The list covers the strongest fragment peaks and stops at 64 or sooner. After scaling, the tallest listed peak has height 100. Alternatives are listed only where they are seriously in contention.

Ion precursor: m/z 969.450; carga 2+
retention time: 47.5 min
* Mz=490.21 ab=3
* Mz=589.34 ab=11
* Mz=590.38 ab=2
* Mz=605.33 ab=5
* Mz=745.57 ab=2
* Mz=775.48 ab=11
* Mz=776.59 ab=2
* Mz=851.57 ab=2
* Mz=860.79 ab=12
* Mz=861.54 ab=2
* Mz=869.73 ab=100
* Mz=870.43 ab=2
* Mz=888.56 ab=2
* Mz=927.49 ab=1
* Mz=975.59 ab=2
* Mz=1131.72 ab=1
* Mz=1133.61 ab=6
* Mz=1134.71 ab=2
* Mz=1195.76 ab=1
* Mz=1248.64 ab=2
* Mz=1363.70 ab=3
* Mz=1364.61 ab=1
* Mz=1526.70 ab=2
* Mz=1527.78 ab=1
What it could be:
1) SIPNYDDGTSLWGQQTR: 99%
Modifications: none | Formula: C83H124N24O30 | Matched intensity: 89% | Cleavages seen: 9 of 16 | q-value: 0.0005 | Protein: Protein Gawky (gw, Q8SY33) | Taxon: Drosophila melanogaster
Peak annotations:
* Mz=490.21 ab=3 ion=?
* Mz=589.34 ab=11 ion=y5
* Mz=590.38 ab=2 ion=y5+i
* Mz=605.33 ab=5 ion=?
* Mz=745.57 ab=2 ion=?
* Mz=775.48 ab=11 ion=y6
* Mz=776.59 ab=2 ion=y6+i
* Mz=851.57 ab=2 ion=?
* Mz=860.79 ab=12 ion=y15-18(2+)
* Mz=861.54 ab=2 ion=?
* Mz=869.73 ab=100 ion=y15(2+)
* Mz=870.43 ab=2 ion=?
* Mz=888.56 ab=2 ion=y7
* Mz=927.49 ab=1 ion=?
* Mz=975.59 ab=2 ion=y8
* Mz=1131.72 ab=1 ion=?
* Mz=1133.61 ab=6 ion=y10
* Mz=1134.71 ab=2 ion=y10+i
* Mz=1195.76 ab=1 ion=?
* Mz=1248.64 ab=2 ion=y11
* Mz=1363.70 ab=3 ion=y12
* Mz=1364.61 ab=1 ion=y12+i
* Mz=1526.70 ab=2 ion=y13
* Mz=1527.78 ab=1 ion=y13+i

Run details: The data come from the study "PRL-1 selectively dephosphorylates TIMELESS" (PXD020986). Derived from Drosophila melanogaster. Experimental condition: strain: S2; material: cells, immunoprecipitated gel band. The sample was digested using trypsin. Which instrument and fragmentation? LTQ Orbitrap Elite and CID. Fragment tolerance: 0.5 m/z.